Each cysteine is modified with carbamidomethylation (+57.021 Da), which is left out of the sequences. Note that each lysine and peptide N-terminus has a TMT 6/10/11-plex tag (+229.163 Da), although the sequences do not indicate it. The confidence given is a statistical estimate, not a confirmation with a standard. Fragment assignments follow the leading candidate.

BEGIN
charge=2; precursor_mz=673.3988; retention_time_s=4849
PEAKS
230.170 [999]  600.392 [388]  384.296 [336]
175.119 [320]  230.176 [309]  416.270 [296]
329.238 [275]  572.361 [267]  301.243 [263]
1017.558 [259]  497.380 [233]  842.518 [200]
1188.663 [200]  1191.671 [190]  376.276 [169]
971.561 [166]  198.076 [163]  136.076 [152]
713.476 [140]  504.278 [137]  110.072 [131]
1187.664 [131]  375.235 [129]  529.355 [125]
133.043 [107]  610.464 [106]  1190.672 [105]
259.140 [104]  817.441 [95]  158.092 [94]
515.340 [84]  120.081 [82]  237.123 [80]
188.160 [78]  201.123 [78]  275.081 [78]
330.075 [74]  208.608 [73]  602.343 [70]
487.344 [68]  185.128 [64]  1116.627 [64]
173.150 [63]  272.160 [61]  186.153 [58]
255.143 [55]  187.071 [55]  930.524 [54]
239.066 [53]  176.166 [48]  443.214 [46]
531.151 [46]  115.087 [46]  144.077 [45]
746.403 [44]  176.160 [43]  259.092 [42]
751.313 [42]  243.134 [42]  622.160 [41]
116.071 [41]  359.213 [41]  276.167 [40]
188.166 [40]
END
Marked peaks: intact tag (230.170), b4 (600.392), y1 (175.119), b2 (416.270), b1 (329.238), a1 (301.243), y9 (1017.558), b6 (842.518), b7 (971.561), b5 (713.476), y4 (504.278), y3 (375.235), b3 (529.355), y2-NH3 (259.140), y7 (817.441), y1-NH3 (158.092), internal-SIA (272.160), y8 (930.524), internal-AIEE (443.214), y6 (746.403), y2 (276.167)
Call: VSIAIEEVTR (prob. 0.99)
Modifications: only the fixed ones
Molecular formula: C56[13C]4H105N14[15N]O19
Intensity explained: 50%
Protein: Dedicator of cytokinesis protein 5 (DOCK5, Q9H7D0)
Protein positions: 515-524
Protein's organism: Homo sapiens
Residues whose order the peaks leave open: none

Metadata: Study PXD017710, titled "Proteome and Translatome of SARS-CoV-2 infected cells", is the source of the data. organism=Homo sapiens. Experimental condition: run type: fraction series; material: cells; fraction: 3. The protease used was trypsin. Instrument: Q Exactive HF, HCD.